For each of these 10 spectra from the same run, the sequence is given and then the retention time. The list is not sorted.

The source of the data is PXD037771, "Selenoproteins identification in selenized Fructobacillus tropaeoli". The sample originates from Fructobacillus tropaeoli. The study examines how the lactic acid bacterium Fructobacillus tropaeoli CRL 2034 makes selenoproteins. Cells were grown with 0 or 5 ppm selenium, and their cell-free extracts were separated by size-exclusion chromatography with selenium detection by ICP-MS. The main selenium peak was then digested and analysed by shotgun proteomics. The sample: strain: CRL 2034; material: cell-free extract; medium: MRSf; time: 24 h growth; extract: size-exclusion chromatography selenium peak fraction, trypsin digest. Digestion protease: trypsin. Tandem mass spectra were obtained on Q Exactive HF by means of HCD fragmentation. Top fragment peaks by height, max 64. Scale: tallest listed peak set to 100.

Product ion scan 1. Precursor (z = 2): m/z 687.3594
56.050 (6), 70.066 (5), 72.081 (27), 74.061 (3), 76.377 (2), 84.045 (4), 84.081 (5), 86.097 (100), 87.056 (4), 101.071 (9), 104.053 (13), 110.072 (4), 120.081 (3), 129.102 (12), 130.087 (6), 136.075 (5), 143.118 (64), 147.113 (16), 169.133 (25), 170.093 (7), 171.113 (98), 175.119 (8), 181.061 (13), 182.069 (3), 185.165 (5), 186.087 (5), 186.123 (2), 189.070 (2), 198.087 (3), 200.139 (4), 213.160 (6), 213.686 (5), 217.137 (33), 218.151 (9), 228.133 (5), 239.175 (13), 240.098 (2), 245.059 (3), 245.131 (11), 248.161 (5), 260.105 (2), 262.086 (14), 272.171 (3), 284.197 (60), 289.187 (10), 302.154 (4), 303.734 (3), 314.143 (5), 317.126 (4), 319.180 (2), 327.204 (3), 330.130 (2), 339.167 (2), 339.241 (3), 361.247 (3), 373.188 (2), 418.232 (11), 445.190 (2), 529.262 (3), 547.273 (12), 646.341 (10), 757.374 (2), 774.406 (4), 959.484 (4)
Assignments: y1 +K 147.113, y2 +A 218.151, y3 +A 289.187, y4 +E 418.232, y5 +E 547.273, y6 +V 646.341, y7 +Q 774.406, y9 +GQ 959.484, b2 +AV 171.113, b3 +L 284.197, y1-H2O 129.102, y1-NH3 130.087, y2-H2O 200.139, y5-H2O 529.262, y7-NH3 757.374, a2 143.118, VL-CO internal 185.165, GQ internal 186.087, MG internal 189.070, VL internal 213.160, LM-CO internal 217.137, QV internal 228.133, LM internal 245.131, LMG internal 302.154, MGQ internal 317.126, EEA internal 330.130, MGQQ internal 445.190, immonium V 72.081, immonium E-H2O 84.045, immonium K-NH3 84.081, immonium L/I 86.097, immonium Q 101.071, immonium M 104.053
Peptide matches:
1. AVLMGQQVEEAAK (prob. 0.99)
Recorded at 39.4 min

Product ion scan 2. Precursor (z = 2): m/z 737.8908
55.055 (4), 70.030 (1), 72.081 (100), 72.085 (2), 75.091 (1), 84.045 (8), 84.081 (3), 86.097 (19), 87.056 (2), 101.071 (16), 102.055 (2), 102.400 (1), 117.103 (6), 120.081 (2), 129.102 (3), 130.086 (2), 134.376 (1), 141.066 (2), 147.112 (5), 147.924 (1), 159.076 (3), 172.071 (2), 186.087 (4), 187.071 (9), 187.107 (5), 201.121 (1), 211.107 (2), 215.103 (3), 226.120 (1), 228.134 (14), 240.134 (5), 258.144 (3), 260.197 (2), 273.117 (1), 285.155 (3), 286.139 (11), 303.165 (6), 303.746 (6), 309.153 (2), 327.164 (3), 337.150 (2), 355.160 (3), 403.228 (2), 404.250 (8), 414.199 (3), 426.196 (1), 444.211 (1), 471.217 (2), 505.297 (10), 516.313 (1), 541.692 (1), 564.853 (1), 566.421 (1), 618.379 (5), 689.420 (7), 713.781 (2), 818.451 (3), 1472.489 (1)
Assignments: y1 +K 147.112, y2 +L 260.197, y4 +GS 404.250, y5 +T 505.297, y6 +L 618.379, y7 +A 689.420, y8 +E 818.451, b2 +AD 187.071, b3 +V 286.139, b4 +Q 414.199, b5 +G 471.217, y1-H2O 129.102, y1-NH3 130.086, a2 159.076, a3 258.144, QG internal 186.087, SV internal 187.107, DV internal 215.103, VQ internal 228.134, QGS internal 273.117, VQG internal 285.155, immonium V 72.081, immonium E-H2O 84.045, immonium K-NH3 84.081, immonium L/I 86.097, immonium Q 101.071, immonium E 102.055
Peptide matches:
1. ADVQGSVEALTGSLK (prob. 0.99)
Recorded at 51.7 min

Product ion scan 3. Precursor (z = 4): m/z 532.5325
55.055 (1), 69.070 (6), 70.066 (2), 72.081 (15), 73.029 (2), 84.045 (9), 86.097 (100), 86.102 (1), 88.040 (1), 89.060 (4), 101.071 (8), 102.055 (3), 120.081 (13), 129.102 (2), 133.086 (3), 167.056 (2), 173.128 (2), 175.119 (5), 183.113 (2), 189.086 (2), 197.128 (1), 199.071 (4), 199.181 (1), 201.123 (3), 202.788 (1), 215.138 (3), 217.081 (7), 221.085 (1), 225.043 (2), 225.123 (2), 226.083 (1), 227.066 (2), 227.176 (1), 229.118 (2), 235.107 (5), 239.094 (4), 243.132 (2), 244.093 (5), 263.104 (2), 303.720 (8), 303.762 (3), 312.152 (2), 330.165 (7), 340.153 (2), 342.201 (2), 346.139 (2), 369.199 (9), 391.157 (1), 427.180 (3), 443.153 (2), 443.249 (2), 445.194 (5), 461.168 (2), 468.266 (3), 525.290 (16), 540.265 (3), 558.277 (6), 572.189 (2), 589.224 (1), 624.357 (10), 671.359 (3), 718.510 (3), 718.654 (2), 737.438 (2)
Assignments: y1 +R 175.119, y3 +GH 369.199, y4 +V 468.266, y5 +G 525.290, y6 +V 624.357, y7 +I 737.438, b2 +LS 201.123, b3 +E 330.165, b4 +L 443.249, b5 +D 558.277, b6 +I 671.359, b2-H2O 183.113, b3-H2O 312.152, b5-H2O 540.265, a2 173.128, SE-CO internal 189.086, SE-H2O internal 199.071, II-CO internal 199.181, EL-CO internal 215.138, SE internal 217.081, EL-H2O internal 225.123, II internal 227.176, LD internal 229.118, FS internal 235.107, EL internal 243.132, QD internal 244.093, DF internal 263.104, LDI internal 342.201, SELD internal 445.194, immonium V 72.081, immonium E-H2O 84.045, immonium L/I 86.097, immonium D 88.040, immonium Q 101.071, immonium E 102.055, immonium F 120.081
Peptide matches:
1. LSELDIIQDFSEIVGVGHR (prob. 0.99)
Recorded at 77.5 min

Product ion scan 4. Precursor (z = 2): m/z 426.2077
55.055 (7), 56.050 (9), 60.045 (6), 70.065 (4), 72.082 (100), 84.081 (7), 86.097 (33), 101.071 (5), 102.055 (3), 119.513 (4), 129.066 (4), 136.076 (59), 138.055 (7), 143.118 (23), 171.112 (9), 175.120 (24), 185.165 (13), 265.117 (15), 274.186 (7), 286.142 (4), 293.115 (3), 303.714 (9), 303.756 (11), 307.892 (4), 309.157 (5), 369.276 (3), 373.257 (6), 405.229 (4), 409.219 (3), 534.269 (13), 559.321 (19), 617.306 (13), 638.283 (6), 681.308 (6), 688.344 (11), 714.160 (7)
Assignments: y1 +R 175.120, y2 +V 274.186, y3 +M 405.229, y4 +E 534.269, y5 +M(+15.99) 681.308, b2 +VA 171.112, y5-CH4SO 617.306, y6-CH4SO 688.344, a2 143.118, immonium V 72.082, immonium E 102.055
Peptide matches:
1. VAM(+15.99)EMVR (prob. 0.99)
Recorded at 26.9 min

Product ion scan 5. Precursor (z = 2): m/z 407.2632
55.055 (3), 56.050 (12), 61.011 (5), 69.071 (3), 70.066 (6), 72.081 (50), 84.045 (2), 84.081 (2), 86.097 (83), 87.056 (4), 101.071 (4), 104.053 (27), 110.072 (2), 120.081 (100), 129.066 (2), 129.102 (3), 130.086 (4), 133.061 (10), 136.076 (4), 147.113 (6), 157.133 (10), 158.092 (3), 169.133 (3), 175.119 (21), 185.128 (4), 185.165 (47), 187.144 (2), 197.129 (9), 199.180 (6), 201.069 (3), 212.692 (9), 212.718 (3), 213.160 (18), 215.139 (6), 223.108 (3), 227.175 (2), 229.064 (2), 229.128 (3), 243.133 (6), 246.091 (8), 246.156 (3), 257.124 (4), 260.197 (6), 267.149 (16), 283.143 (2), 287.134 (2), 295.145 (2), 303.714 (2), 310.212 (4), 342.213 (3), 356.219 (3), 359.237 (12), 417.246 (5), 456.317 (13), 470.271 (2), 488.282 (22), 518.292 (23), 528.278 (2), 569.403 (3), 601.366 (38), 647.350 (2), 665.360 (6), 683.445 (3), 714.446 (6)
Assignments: y1 +R 175.119, y2 +A 246.156, y3 +L 359.237, y4 +E 488.282, y5 +I 601.366, y6 +L 714.446, b2 +VL 213.160, y1-NH3 158.092, y2-NH3 229.128, y3-NH3 342.213, y4-H2O 470.271, a2 185.165, LA-CO internal 157.133, LA internal 185.128, LI-CO internal 199.180, IE-CO internal 215.139, LI internal 227.175, IE internal 243.133, LIE internal 356.219, immonium V 72.081, immonium E-H2O 84.045, immonium L/I 86.097
Peptide matches:
1. VLIELAR (prob. 0.99)
Recorded at 45.9 min

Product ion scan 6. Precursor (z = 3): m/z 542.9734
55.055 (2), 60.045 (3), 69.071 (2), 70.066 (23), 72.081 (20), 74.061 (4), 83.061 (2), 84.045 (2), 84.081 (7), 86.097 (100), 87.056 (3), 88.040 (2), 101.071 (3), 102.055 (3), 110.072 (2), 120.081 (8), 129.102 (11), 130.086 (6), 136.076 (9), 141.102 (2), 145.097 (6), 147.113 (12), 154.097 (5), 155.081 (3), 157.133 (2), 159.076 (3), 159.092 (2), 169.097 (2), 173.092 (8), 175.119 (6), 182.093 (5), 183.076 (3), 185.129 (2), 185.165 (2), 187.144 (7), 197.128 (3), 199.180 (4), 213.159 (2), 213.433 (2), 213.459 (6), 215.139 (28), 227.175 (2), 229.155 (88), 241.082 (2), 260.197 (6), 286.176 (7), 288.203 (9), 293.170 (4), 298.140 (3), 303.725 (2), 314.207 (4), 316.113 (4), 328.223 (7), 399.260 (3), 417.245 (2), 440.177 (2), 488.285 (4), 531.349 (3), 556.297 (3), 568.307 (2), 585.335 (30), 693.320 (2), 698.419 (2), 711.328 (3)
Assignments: y1 +R 175.119, y2 +I 288.203, y3 +E 417.245, y4 +A 488.285, y5 +P 585.335, y5²⁺ 293.170, y6 +L 698.419, b2 +TA 173.092, b3 +I 286.176, b4 +I 399.260, y5-NH3 568.307, b2-H2O 155.081, a1 74.061, a2 145.097, PA-CO internal 141.102, AI-CO internal 157.133, SA internal 159.076, PA internal 169.097, AI internal 185.129, IV-CO internal 185.165, II-CO internal 199.180, IV internal 213.159, II internal 227.175, PAE internal 298.140, immonium S 60.045, immonium P 70.066, immonium V 72.081, immonium E-H2O 84.045, immonium L/I 86.097, immonium D 88.040, immonium E 102.055
Peptide matches:
1. TAIIVDSSAALPAEIR (prob. 0.99)
Recorded at 54.1 min

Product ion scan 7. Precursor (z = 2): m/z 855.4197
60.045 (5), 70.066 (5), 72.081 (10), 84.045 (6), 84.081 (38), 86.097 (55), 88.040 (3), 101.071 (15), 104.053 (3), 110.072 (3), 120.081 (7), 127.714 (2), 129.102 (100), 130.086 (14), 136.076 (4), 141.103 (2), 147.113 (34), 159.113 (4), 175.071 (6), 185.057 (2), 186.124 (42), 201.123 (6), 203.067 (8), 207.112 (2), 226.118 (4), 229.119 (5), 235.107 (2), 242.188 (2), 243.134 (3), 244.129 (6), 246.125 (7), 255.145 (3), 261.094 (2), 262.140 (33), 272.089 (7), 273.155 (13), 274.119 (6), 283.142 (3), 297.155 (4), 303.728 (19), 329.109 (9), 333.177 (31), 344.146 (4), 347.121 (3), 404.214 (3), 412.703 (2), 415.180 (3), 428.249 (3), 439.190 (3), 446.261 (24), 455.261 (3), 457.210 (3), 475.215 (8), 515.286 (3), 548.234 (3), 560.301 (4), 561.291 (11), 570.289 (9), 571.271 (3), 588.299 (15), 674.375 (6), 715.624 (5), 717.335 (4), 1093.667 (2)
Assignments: y1 +K 147.113, y2 +D 262.140, y3 +A 333.177, y4 +L 446.261, y5 +D 561.291, y6 +I 674.375, b2 +DS 203.067, b4 +SG 347.121, b5 +K 475.215, b6 +L 588.299, y1-H2O 129.102, y1-NH3 130.086, y2-H2O 244.129, y4-H2O 428.249, b2-H2O 185.057, b3-H2O 272.089, b4-H2O 329.109, b6-H2O 570.289, b6-NH3 571.271, a1 88.040, a2 175.071, a6 560.301, GK internal 186.124, DI-CO internal 201.123, DI internal 229.119, KL internal 242.188, LE internal 243.134, SGK-H2O internal 255.145, SGK internal 273.155, DID internal 344.146, DLAD internal 415.180, immonium S 60.045, immonium E-H2O 84.045, immonium K-NH3 84.081, immonium L/I 86.097, immonium F 120.081
Peptide matches:
1. DSSGKLEGFDIDLADK (prob. 0.99)
Recorded at 51.3 min

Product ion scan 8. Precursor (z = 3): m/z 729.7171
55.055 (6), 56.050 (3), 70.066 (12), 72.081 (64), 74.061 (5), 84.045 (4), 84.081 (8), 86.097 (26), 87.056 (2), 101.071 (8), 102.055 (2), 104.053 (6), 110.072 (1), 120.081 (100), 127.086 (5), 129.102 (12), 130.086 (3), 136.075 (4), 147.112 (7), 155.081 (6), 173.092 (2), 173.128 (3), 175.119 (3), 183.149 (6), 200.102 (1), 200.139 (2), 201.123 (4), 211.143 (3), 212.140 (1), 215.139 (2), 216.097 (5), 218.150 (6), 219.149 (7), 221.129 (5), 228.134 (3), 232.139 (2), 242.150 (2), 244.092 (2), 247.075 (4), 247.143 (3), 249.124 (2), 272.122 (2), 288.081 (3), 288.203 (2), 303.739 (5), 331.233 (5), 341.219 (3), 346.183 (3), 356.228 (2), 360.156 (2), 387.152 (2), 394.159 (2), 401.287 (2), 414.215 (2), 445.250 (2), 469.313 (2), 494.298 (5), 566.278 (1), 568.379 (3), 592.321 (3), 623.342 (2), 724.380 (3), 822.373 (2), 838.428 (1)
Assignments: y1 +K 147.112, y1²⁺ 74.061, y2 +A 218.150, y3 +L 331.233, y4 +Y 494.298, y5 +E 623.342, y6 +T 724.380, y7 +N 838.428, b3 +KVQ 356.228, b4 +L 469.313, b5 +V 568.379, y1-H2O 129.102, y1-NH3 130.086, y2-H2O 200.139, y2-NH3 201.123, b2-NH3 211.143, TN internal 216.097, FV-CO internal 219.149, VQ internal 228.134, QL internal 242.150, FV internal 247.143, VGD internal 272.122, GDD internal 288.081, VQL internal 341.219, VGDD internal 387.152, TEY internal 394.159, immonium V 72.081, immonium E-H2O 84.045, immonium K-NH3 84.081, immonium L/I 86.097, immonium N 87.056, immonium Q 101.071, immonium E 102.055, immonium F 120.081, immonium Y 136.075
Peptide matches:
1. KVQLVGDDFFVTNTEYLAK (prob. 0.99)
Recorded at 58.8 min

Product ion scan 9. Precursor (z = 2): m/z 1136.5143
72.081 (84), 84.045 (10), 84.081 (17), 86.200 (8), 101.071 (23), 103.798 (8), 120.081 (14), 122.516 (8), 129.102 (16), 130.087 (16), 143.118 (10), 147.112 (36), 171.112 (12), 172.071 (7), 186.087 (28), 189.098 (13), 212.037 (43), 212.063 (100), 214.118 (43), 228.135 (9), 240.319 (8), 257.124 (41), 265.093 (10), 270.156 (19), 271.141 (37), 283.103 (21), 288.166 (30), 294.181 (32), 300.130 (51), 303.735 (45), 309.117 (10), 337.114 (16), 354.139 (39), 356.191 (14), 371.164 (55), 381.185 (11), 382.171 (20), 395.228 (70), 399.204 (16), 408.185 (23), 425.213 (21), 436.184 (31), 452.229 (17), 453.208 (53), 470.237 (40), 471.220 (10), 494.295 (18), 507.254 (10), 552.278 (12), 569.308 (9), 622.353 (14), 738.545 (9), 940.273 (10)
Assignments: y1 +K 147.112, y2 +F 294.181, y3 +T 395.228, y4 +V 494.295, y5 +Q 622.353, b2 +VN 214.118, b3 +G 271.141, b4 +Q 399.204, b5 +A 470.237, b6 +V 569.308, y1-H2O 129.102, y1-NH3 130.087, b4-H2O 381.185, b4-NH3 382.171, b5-H2O 452.229, b5-NH3 453.208, b6-NH3 552.278, AV-CO internal 143.118, AV internal 171.112, NG internal 172.071, GQ internal 186.087, QV internal 228.135, GQA internal 257.124, NGQ internal 300.130, GQAV internal 356.191, NGQA internal 371.164, QDQV internal 471.220, immonium V 72.081, immonium Q-NH3 84.045, immonium K-NH3 84.081, immonium Q 101.071, immonium F 120.081
Peptide matches:
1. VNGQAVDFTMDNDQDQVTFK (prob. 0.99)
Recorded at 50.7 min

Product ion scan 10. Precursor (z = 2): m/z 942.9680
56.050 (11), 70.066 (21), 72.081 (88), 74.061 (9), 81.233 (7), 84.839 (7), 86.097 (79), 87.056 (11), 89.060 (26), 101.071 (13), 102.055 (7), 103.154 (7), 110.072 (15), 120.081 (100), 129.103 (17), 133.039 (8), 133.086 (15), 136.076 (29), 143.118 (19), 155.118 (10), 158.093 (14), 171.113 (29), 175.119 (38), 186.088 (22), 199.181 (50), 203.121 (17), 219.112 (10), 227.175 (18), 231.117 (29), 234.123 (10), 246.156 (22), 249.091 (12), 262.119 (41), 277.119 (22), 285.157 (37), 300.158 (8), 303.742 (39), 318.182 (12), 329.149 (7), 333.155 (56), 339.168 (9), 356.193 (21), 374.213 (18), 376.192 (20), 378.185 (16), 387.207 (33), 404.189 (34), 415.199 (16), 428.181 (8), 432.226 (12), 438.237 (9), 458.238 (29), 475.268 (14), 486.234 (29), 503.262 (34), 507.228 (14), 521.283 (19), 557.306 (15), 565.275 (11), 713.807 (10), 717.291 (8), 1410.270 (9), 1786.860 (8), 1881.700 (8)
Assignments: y1 +R 175.119, y2 +A 246.156, y3 +Q 374.213, y4 +F 521.283, b2 +VA 171.113, b3 +F 318.182, b4 +N 432.226, b5 +A 503.262, y1-NH3 158.093, b4-NH3 415.199, b5-NH3 486.234, a2 143.118, a5 475.268, NAV internal 285.157, AVE internal 300.158, AFN internal 333.155, immonium V 72.081, immonium T 74.061, immonium L/I 86.097, immonium N 87.056, immonium Q 101.071, immonium E 102.055, immonium F 120.081
Peptide matches:
1. VAFNAVENSIATM(+15.99)FQAR (prob. 0.99)
Recorded at 58.6 min